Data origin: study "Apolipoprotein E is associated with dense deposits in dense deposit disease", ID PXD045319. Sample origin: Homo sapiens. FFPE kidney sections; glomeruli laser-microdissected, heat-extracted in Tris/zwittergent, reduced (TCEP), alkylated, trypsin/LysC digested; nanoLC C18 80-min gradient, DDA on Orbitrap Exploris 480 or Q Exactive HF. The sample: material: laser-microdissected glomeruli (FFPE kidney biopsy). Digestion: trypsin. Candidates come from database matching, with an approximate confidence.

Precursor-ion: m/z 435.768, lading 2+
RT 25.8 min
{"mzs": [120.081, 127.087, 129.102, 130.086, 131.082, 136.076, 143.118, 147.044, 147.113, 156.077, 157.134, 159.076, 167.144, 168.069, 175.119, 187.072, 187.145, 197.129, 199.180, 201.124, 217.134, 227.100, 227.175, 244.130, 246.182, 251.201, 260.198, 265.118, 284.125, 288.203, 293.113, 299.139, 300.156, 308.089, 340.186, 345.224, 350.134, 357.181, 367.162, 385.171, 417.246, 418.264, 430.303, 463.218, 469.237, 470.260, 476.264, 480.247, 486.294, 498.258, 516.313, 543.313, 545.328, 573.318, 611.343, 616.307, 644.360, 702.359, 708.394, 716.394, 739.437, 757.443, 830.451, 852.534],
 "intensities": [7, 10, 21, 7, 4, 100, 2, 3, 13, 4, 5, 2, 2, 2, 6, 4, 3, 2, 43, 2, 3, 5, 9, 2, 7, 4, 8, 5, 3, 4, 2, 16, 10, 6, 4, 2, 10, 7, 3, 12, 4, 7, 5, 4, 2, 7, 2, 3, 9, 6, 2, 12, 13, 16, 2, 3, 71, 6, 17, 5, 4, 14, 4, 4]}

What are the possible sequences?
{"IITGPEIK": "very high"}

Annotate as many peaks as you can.
y1 147.113 | y2 260.198 | y4 486.294 | y5 543.313 | y6 644.360 | y7 757.443 | b2 227.175 | b6 611.343 | y1-H2O 129.102 | y1-NH3 130.086 | y7-H2O 739.437 | a2 199.180 | int(GPE) 284.125 | int(PEI) 340.186 | int(TGPE) 385.171

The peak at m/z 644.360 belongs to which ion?
Identity of m/z 644.360: y6 - the last 6 residues (TGPEIK), charge 1+.

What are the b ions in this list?
b2 and b6.

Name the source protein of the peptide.
Periostin (POSTN, Q15063), residues 754 to 761.